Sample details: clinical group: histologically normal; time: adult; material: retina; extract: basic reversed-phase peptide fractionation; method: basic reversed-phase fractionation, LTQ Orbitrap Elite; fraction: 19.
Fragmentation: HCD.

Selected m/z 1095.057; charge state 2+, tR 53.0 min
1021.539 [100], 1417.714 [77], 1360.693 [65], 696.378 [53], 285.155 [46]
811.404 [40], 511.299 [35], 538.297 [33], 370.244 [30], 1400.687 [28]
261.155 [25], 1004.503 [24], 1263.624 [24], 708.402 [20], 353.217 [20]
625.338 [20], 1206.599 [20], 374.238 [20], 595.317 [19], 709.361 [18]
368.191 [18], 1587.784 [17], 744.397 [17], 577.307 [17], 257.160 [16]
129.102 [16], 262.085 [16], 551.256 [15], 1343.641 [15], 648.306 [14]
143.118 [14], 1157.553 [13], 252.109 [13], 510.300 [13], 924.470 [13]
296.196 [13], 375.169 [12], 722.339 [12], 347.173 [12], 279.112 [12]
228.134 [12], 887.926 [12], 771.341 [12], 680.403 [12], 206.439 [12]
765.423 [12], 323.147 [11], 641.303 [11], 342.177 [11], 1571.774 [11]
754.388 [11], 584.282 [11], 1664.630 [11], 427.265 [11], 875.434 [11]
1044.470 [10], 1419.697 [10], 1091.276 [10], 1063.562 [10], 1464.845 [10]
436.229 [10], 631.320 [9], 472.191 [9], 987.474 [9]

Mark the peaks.
1021.539 y9, 1417.714 y14, 1360.693 y13, 696.378 y6, 285.155 b4, 811.404 y7, 511.299 y4, 538.297 b7-CH4SO, 1400.687 y14-NH3, 261.155 y2, 1004.503 y9-NH3, 708.402 b9-CH4SO, 625.338 y5, 374.238 y3, 595.317 b8-CH4SO, 709.361 y14++, 257.160 a4, 129.102 y1-H2O, 262.085 GM[+15.9949]G internal, 648.306 PIDANH internal, 143.118 a2, 252.109 NH internal, 375.169 GIGM[+15.9949] internal, 228.134 b3, 887.926 y18-NH3++, 765.423 b10-CH4SO, 323.147 ANH internal, 641.303 b8-H2O, 754.388 b9-H2O, 584.282 b7-H2O, 436.229 ANHL internal

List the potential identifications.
{"GLGGIGM[+15.9949]GLGPGGQPIDANHLNK": "very strong"}

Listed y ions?
y2, y3, y4, y5, y6, y7, y9, y13 and y14.